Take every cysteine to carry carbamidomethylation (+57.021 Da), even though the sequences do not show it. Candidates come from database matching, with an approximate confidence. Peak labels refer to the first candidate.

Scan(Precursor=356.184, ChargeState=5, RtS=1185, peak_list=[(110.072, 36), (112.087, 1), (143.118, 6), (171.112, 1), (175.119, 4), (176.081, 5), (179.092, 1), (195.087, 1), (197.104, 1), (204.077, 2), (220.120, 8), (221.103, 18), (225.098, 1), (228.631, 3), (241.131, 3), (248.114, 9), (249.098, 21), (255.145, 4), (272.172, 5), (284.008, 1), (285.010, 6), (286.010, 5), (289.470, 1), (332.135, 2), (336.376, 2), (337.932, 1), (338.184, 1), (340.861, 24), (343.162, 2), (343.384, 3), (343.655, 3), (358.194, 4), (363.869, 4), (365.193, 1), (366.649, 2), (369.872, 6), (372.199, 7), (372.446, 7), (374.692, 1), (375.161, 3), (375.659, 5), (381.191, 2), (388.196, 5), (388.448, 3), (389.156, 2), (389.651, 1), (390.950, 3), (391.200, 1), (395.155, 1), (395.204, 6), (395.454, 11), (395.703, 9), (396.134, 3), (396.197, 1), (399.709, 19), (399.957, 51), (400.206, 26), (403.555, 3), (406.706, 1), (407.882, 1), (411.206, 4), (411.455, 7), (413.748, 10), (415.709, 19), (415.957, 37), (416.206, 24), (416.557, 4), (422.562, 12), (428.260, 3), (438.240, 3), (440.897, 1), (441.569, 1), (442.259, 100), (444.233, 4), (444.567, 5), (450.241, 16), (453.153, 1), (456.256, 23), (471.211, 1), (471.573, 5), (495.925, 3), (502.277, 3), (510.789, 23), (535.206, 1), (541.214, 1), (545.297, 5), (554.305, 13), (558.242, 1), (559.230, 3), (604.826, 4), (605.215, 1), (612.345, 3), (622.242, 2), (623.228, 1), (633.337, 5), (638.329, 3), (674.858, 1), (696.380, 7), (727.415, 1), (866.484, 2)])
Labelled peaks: 110.07 H immonium, 112.09 R-NH3 immonium, 143.12 int(GI-CO), 171.11 int(GI), 175.12 y1, 195.09 int(HG), 197.10 int(SH-CO), 220.12 y4-NH3^2, 225.10 int(SH), 228.63 y4^2, 255.15 y2-NH3, 272.17 y2, 340.86 y9^3, 343.38 p-CH4SO^5, 365.19 b3, 369.87 y10^3, 395.20 int(SHGI), 403.56 y11^3, 413.75 y7^2, 422.56 y12^3, 428.26 int(GITR), 442.26 y8^2, 456.26 y4, 471.57 y13^3, 502.28 y9-NH3^2, 510.79 y9^2, 545.30 y10-H2O^2, 554.31 y10^2, 604.83 y11^2, 633.34 y12^2, 696.38 y6-NH3, 866.48 y8-NH3
First choice: VQHM(+15.99)GTSHGITRPSPR
Probability correct: 99%
Could also be: none found
PTMs: oxidation on M4; Formula: C73H121N27O23S; Theoretical neutral mass: 1775.8849 Da; Bonds covered: 10 of 15; Source protein: Coiled-coil domain-containing protein 6 (CCDC6, Q16204); Organism: Homo sapiens; Order taken from the database: V1-H3, I10-R12, P13-S14

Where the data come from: Derived from Homo sapiens. Precursor fragmentation: HCD.